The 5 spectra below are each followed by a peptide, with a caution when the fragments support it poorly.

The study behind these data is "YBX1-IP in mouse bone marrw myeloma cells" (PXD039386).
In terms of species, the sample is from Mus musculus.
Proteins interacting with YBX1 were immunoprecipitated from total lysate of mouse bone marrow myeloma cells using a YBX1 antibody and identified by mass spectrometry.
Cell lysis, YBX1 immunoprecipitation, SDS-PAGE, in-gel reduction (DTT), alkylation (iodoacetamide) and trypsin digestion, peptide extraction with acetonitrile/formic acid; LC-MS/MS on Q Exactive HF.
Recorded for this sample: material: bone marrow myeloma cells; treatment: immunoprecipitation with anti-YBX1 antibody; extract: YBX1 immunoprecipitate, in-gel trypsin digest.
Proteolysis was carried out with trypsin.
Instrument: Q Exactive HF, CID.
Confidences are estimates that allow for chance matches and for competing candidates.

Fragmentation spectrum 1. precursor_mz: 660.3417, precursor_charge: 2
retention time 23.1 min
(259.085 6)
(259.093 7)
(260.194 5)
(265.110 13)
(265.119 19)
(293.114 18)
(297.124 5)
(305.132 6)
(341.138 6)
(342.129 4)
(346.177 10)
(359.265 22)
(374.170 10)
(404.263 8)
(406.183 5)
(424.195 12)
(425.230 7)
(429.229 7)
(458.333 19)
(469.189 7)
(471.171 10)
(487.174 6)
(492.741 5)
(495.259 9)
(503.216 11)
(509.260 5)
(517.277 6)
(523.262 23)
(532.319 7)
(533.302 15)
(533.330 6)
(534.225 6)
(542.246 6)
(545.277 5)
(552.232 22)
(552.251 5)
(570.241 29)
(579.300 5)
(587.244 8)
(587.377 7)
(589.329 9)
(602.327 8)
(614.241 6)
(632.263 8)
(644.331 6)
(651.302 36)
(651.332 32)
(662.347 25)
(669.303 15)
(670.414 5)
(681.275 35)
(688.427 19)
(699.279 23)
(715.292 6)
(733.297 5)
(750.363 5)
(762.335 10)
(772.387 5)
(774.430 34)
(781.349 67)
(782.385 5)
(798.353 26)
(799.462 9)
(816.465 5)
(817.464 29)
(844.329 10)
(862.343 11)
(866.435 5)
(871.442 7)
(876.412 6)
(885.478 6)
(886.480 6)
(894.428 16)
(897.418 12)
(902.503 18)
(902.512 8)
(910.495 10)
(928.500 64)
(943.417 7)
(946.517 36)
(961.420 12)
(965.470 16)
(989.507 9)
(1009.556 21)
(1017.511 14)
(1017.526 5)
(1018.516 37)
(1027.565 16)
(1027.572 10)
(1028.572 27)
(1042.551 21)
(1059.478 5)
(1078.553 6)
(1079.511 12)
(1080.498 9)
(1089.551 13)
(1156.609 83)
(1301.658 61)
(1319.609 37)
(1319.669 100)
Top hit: YEVE[-18.0106]ETEVVIK - fairly confident
Elemental formula: C60H94N12O21; Cleavages seen: 9 of 10; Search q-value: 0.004; Residues whose order the peaks leave open: I10-K11
Assigned peaks: 260.194 y2; 265.119 a2; 293.114 b2; 342.129 int. E[-18.0106]ET; 359.265 y3; 374.170 b3-H2O; 458.333 y4; 471.171 int. E[-18.0106]ETE; 503.216 b4; 587.377 y5; 614.241 b5-H2O; 632.263 b5; 651.332 precursor-H2O^2+; 670.414 y6-H2O; 688.427 y6; 715.292 b6-H2O; 733.297 b6; 799.462 y7-H2O; 817.464 y7; 844.329 b7-H2O; 862.343 b7; 910.495 y8-H2O; 928.500 y8; 943.417 b8-H2O; 961.420 b8; 1009.556 y9-H2O; 1027.565 y9; 1156.609 y10; 1319.669 precursor

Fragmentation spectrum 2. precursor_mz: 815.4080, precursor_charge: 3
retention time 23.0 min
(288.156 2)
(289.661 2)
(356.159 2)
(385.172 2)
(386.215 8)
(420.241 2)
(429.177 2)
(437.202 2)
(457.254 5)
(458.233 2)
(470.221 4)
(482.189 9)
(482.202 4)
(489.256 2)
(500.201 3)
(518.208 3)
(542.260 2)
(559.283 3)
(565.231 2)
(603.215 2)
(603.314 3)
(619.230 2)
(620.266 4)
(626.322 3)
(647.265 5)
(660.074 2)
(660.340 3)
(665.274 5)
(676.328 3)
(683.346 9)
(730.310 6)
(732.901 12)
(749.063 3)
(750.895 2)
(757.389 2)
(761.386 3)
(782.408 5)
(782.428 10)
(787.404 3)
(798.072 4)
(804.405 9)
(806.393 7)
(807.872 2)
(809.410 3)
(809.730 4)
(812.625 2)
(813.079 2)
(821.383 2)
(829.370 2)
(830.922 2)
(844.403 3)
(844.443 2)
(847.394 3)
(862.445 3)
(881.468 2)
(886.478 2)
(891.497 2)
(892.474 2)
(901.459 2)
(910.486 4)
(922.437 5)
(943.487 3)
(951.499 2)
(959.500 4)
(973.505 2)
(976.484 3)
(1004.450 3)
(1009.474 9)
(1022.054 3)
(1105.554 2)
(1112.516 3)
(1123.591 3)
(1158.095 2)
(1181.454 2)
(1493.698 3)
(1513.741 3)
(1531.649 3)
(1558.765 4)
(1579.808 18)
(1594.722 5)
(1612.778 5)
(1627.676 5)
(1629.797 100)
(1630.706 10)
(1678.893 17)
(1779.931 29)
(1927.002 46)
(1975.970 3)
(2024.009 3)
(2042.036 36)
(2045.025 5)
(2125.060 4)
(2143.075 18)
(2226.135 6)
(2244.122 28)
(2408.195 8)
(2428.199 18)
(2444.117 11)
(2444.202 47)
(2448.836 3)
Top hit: EATTDFTVDSRPLTQVGGDH[+57.0215]IK - tentative; or EATTDFTVDSRPLTQVGGD[+57.0215]HIK - doubtful
These differ only in where the modification sits.
Assigned peaks (best match): 385.172 b4-H2O; 458.233 int. VDSR; 500.201 b5-H2O; 518.208 b5; 626.322 y5; 647.265 b6-H2O; 665.274 b6; 683.346 y6; 732.901 y13^2+; 782.408 y7; 809.410 precursor-H2O^3+; 809.730 precursor-NH3^3+; 847.394 b8-H2O; 881.468 y16-H2O^2+; 892.474 y8-H2O; 910.486 y8; 1158.095 y21^2+; 1579.808 y14; 1678.893 y15; 1779.931 y16; 1927.002 y17; 2024.009 y18-H2O; 2042.036 y18; 2125.060 y19-H2O; 2143.075 y19; 2226.135 y20-H2O; 2244.122 y20; 2444.202 precursor

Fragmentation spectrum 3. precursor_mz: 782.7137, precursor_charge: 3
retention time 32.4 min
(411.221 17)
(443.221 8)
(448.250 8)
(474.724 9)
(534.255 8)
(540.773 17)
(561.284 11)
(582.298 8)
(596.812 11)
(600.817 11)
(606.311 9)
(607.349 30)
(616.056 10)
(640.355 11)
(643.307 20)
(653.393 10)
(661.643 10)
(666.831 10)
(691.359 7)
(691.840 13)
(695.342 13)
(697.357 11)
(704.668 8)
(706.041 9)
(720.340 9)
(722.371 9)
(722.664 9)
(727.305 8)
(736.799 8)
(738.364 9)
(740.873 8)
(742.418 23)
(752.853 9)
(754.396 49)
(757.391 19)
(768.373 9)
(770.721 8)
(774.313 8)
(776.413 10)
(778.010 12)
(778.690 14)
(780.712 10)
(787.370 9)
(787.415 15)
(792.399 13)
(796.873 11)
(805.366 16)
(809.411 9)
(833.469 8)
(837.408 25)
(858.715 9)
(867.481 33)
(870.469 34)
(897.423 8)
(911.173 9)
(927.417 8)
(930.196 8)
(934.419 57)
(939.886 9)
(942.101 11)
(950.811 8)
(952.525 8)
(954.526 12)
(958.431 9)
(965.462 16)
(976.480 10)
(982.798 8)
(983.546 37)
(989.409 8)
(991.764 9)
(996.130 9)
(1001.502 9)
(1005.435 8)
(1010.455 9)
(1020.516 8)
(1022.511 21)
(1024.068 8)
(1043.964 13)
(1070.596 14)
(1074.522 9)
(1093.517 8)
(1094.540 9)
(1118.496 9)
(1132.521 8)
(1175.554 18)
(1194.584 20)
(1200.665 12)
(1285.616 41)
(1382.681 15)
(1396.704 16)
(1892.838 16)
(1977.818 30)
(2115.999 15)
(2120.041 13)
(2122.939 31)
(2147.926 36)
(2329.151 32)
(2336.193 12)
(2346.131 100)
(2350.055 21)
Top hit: GDHLFALLSS[-18.0106]ETQQDDPVTYK - doubtful; or GDHLFALLSSE[-18.0106]TQQDDPVTYK - doubtful
These differ only in where the modification sits.
Assigned peaks (best match): 411.221 y3; 474.724 y8-NH3^2+; 607.349 y5; 722.371 y6; 754.396 b7; 796.873 y14^2+; 837.408 y7; 867.481 b8; 954.526 b9; 965.462 y8; 1010.455 b19-NH3^2+; 1093.517 y9; 1194.584 y10; 2346.131 precursor

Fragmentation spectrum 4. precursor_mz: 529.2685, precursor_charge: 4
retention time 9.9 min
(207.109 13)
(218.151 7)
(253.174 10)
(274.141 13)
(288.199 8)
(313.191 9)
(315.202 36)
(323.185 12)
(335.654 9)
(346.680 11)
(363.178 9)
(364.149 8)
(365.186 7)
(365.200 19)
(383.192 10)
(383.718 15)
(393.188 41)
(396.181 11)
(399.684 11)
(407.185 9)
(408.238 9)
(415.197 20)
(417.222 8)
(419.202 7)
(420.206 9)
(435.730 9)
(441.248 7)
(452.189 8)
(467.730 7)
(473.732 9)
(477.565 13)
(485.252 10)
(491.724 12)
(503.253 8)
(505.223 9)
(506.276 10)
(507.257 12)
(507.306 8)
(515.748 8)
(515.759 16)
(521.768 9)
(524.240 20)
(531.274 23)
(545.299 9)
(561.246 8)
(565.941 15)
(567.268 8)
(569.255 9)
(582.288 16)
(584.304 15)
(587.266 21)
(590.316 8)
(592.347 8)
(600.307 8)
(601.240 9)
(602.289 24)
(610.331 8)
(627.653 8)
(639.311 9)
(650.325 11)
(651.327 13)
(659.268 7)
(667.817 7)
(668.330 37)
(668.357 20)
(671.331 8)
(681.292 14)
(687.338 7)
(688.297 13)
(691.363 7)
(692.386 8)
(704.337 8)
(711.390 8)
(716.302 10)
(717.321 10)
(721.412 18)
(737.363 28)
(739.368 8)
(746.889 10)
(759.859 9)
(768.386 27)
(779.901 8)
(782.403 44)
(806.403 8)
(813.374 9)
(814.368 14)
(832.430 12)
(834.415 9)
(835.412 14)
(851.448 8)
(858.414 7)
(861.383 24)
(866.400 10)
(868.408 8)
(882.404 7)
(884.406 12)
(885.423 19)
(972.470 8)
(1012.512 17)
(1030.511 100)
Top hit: SFESKPSAHLPAGHHSEPAK - fairly confident
Elemental formula: C93H140N28O29; Cleavages seen: 9 of 19; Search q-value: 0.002; Residues whose order the peaks leave open: S1-E3, P6-A8, H9-L10, P11-H14, S16-E17, A19-K20
Assigned peaks: 207.109 a2; 218.151 y2; 315.202 y3; 363.178 int. PAGH; 364.149 b3; 393.188 int. PSAH; 515.759 y10^2+; 531.274 y5; 582.288 b11-H2O^2+; 584.304 y17^3+; 587.266 int. PAGHHS; 650.325 y6-H2O; 668.330 y6; 768.386 y15^2+; 806.403 a8; 832.430 y16^2+; 834.415 b8; 1012.512 y10-H2O; 1030.511 y10

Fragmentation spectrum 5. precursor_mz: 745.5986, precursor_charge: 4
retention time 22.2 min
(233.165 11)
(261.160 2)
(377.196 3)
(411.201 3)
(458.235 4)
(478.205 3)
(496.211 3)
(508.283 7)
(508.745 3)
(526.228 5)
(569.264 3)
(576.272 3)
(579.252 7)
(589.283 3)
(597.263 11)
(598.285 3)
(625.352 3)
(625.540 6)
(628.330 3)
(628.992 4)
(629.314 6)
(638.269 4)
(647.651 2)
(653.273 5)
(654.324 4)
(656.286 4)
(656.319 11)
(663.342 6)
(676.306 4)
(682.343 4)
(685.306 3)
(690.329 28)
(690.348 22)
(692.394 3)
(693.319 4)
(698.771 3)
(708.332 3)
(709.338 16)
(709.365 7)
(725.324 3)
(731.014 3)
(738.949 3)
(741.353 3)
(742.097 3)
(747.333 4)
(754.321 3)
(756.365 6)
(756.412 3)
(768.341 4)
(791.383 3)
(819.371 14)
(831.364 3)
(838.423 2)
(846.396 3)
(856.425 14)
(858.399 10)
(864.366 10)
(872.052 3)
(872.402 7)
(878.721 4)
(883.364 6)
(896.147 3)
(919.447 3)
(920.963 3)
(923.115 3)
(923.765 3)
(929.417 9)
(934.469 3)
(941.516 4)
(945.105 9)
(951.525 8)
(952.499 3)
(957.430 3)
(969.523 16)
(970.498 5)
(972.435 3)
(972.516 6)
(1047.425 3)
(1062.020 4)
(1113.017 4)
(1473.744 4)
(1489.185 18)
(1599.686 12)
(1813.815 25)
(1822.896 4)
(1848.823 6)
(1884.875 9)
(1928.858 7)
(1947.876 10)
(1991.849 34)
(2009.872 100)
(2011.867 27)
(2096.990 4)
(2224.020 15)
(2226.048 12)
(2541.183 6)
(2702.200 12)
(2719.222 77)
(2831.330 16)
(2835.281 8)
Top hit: no reliable match